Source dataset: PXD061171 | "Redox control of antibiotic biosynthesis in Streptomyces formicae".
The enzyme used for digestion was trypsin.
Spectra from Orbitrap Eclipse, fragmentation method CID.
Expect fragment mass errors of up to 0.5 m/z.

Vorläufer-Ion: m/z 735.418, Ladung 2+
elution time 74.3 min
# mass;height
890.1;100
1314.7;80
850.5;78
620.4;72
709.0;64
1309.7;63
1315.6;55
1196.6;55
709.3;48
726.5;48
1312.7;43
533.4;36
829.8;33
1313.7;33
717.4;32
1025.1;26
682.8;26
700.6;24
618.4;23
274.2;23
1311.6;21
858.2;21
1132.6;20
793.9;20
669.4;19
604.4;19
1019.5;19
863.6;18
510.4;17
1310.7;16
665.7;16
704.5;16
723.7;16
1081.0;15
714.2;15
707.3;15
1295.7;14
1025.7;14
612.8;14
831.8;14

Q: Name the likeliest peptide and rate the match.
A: [TMTpro]-SLDSLQAIYR
ID confidence: 99%

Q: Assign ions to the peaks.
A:
620.4 → b3
707.3 → b4
726.5 → precursor-18(2+)
850.5 → y7
1019.5 → b7
1132.6 → b8
1295.7 → b9

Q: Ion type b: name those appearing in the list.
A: b3, b4, b7, b8 and b9.

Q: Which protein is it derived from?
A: Regulatory protein (KY5_2487c, A0A291Q7M8), residues 113 to 122.